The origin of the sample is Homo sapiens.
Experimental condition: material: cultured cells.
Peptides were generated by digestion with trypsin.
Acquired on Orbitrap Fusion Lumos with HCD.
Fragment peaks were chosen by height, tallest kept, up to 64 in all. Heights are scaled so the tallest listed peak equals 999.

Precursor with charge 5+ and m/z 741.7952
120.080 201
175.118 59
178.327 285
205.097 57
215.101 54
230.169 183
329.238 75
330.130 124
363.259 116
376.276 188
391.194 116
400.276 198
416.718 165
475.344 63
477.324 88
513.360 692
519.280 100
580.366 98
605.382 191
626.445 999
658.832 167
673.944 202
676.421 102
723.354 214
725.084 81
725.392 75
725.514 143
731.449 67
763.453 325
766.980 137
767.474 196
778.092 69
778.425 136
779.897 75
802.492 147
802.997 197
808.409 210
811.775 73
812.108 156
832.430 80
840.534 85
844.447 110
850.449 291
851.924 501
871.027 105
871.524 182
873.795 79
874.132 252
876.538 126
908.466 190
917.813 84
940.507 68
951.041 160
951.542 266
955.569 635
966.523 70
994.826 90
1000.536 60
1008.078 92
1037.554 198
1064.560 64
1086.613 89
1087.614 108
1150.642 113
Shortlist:
1. (tmt)-VAILVDDMADTC(cam)GTIC(cam)HAADK(tmt)LLSAGATK(tmt)	99%
Theoretical neutral mass: 3703.9556 Da
Mass error: -4.3 ppm
Cleavages seen: 22 of 28
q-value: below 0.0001
Measured neutral mass: 3703.940 Da
Stretches of unproven order: A9-D10, C12-I15, K21-L22, G26-A27
Identified fragments:
120.080 201 unassigned
175.118 59 unassigned
178.327 285 unassigned
205.097 57 unassigned
215.101 54 int. VD
230.169 183 tag ion
329.238 75 b1
330.130 124 int. VDD
363.259 116 unassigned
376.276 188 y1
391.194 116 unassigned
400.276 198 b2
416.718 165 unassigned
475.344 63 unassigned
477.324 88 y2
513.360 692 b3
519.280 100 unassigned
580.366 98 unassigned
605.382 191 y4
626.445 999 b4
658.832 167 unassigned
673.944 202 y9^2
676.421 102 y5
723.354 214 unassigned
725.084 81 unassigned
725.392 75 unassigned
725.514 143 b5
731.449 67 y10^2
763.453 325 y6
766.980 137 y11^2
767.474 196 y11^2 isotope
778.092 69 y18^3
778.425 136 y18^3 isotope
779.897 75 unassigned
802.492 147 y12^2
802.997 197 y12^2 isotope
808.409 210 unassigned
811.775 73 y19^3
812.108 156 y19^3 isotope
832.430 80 unassigned
840.534 85 b6
844.447 110 unassigned
850.449 291 unassigned
851.924 501 unassigned
871.027 105 y13^2
871.524 182 y13^2 isotope
873.795 79 y21^3
874.132 252 unassigned
876.538 126 y7
908.466 190 unassigned
917.813 84 unassigned
940.507 68 unassigned
951.041 160 y14^2
951.542 266 y14^2 isotope
955.569 635 b7
966.523 70 unassigned
994.826 90 unassigned
1000.536 60 unassigned
1008.078 92 unassigned
1037.554 198 unassigned
1064.560 64 unassigned
1086.613 89 b8
1087.614 108 b8 isotope
1150.642 113 unassigned